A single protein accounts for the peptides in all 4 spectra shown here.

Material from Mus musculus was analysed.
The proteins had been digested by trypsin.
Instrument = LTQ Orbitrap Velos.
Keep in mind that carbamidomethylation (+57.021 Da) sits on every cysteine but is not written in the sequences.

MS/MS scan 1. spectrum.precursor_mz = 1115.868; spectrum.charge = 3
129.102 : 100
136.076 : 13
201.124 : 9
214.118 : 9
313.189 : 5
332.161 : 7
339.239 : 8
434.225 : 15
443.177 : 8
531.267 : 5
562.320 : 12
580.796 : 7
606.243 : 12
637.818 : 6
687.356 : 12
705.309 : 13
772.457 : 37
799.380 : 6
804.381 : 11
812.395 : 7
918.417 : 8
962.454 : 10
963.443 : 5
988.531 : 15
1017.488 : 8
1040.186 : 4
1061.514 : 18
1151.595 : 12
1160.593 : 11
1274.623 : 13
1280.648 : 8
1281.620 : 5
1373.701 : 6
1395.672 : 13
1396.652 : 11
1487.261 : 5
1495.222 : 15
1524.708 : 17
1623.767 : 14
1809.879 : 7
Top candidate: DLKPETDYVVNVYSVVEDEYSEPLKGTEK (probable, 90%)
Annotation: y1-18 at 129.102, immonium Y at 136.076, a2 at 201.124, internal-VN at 214.118, internal-VVN at 313.189, internal-LKP at 339.239, y4 at 434.225, internal-PETD at 443.177, b9^2 at 531.267, y5 at 562.320, b10^2 at 580.796, internal-PETDY at 606.243, b11^2 at 637.818, b12^2 at 687.356, internal-PETDYV at 705.309, y7 at 772.457, b7 at 799.380, b14^2 at 812.395, b8 at 962.454, y9 at 988.531, b9 at 1061.514, y10 at 1151.595, b10 at 1160.593, b11 at 1274.623, y11 at 1280.648, b12 at 1373.701, y12 at 1395.672, y26^2 at 1495.222, y13 at 1524.708, b14 at 1623.767, y16 at 1809.879

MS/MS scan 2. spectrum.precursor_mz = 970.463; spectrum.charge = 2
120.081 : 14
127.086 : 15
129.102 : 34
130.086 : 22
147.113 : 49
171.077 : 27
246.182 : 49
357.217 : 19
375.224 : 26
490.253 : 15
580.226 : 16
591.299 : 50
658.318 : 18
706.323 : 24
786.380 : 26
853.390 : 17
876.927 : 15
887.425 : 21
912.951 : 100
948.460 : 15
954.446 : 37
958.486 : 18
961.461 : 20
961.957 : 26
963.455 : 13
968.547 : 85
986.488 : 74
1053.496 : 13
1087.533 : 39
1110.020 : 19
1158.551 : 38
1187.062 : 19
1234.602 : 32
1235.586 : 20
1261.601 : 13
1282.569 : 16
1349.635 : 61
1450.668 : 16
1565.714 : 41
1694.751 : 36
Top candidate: DTRGEVQTVTFDTDEVK (confident, 99%)
Annotation: immonium F at 120.081, y1-18 at 129.102, y1-17 at 130.086, y1 at 147.113, y2 at 246.182, y3-18 at 357.217, y3 at 375.224, y4 at 490.253, y5 at 591.299, b6 at 658.318, y6 at 706.323, b7 at 786.380, y7 at 853.390, b8 at 887.425, y16^2 at 912.951, y8 at 954.446, p-18^2 at 961.461, p-17^2 at 961.957, b9 at 986.488, y9 at 1053.496, b10 at 1087.533, b11 at 1234.602, b12 at 1349.635, b13 at 1450.668, b14 at 1565.714, b15 at 1694.751

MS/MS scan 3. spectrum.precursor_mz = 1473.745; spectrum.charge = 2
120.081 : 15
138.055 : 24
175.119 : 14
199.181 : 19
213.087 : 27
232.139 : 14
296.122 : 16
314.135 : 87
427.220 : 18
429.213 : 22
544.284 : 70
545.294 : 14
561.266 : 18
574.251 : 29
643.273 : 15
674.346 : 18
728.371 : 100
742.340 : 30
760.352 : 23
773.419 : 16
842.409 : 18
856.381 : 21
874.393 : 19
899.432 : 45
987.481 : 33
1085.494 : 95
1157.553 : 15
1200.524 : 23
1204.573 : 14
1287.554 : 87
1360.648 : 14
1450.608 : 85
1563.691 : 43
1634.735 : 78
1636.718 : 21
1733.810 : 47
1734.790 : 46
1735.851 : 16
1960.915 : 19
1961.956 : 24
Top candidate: LIPDTPYSVNIVALYSDGEGNPSPSQGR (probable, 90%)
Annotation: y1 at 175.119, a2 at 199.181, internal-PD at 213.087, y2 at 232.139, internal-PDT-18 at 296.122, internal-PDT at 314.135, internal-IPDT at 427.220, y5 at 544.284, internal-PYSVN at 561.266, internal-PDTPY at 574.251, internal-PYSVNI at 674.346, y7 at 728.371, y8 at 842.409, y9 at 899.432, y11 at 1085.494, y12 at 1200.524, y13 at 1287.554, y26^2 at 1360.648, y14 at 1450.608, y15 at 1563.691, y16 at 1634.735, y17 at 1733.810, y19 at 1960.915

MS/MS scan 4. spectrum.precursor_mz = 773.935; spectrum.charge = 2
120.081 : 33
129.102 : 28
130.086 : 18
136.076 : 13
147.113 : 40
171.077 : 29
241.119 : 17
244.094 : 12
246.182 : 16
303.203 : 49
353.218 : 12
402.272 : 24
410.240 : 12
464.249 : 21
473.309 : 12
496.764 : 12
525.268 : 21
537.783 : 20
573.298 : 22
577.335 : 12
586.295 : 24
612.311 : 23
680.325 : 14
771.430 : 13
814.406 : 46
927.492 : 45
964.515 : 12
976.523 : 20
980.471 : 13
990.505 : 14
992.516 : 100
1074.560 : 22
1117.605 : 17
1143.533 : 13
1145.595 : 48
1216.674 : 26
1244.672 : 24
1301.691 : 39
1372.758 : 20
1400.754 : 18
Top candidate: LRNSDVEIFAVGVK (confident, 99%)
Annotation: immonium F at 120.081, y1-18 at 129.102, y1-17 at 130.086, y1 at 147.113, y2 at 246.182, y3 at 303.203, y4 at 402.272, b8^2 at 464.249, y5 at 473.309, b9^2 at 537.783, b10^2 at 573.298, b5 at 586.295, b7 at 814.406, b8 at 927.492, b9 at 1074.560, a10 at 1117.605, b10 at 1145.595, a11 at 1216.674, b11 at 1244.672, b12 at 1301.691, a13 at 1372.758, b13 at 1400.754

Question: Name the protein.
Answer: Collagen alpha-1(XII) chain (Col12a1, Q60847).